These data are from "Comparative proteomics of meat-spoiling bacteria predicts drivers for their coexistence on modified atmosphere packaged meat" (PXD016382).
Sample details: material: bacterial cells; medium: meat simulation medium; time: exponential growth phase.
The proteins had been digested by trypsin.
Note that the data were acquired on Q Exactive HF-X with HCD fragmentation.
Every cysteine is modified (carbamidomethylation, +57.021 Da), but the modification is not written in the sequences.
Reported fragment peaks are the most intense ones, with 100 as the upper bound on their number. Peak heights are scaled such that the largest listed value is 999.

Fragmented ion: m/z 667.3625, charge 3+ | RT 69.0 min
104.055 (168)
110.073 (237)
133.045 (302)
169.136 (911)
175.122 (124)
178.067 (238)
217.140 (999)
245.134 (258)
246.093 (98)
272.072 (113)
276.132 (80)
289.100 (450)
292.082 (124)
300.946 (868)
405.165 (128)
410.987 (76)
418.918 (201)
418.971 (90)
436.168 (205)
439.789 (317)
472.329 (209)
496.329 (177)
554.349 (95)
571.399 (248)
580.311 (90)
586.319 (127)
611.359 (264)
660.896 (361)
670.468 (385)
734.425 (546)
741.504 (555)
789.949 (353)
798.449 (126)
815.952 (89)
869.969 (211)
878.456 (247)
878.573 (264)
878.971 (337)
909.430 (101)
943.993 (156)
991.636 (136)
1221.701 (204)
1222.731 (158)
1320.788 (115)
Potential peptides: {"IMCQFVDDIHAVVALLR": "99%"}
Modified residues: only the fixed ones | Molecular formula: C89H146N24O24S2 | Calculated mass: 1999.0383 Da | Explained intensity: 68% | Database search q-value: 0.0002 | Source protein: GTP pyrophosphokinase family protein (RAK27_07550, A0AAW9K8B3) | Observed mass: 1999.066 Da | Residues the ladder does not order: A14-L16
Explained peaks: M immonium (104.055); H immonium (110.073); C(cam) immonium (133.045); y1 (175.122); a2 (217.140); b2 (245.134); int. CQ (289.100); int. MC (292.082); b3 (405.165); int. CQF (436.168); y8++ (439.789); y4 (472.329); y9++ (496.329); y5 (571.399); y11++ (611.359); y12++ (660.896); y6 (670.468); y13++ (734.425); y7 (741.504); y14-NH3++ (789.949); y14++ (798.449); y15-NH3++ (869.969); y15++ (878.456); y8 (878.573); y16++ (943.993); y9 (991.636); y11 (1221.701); y12 (1320.788)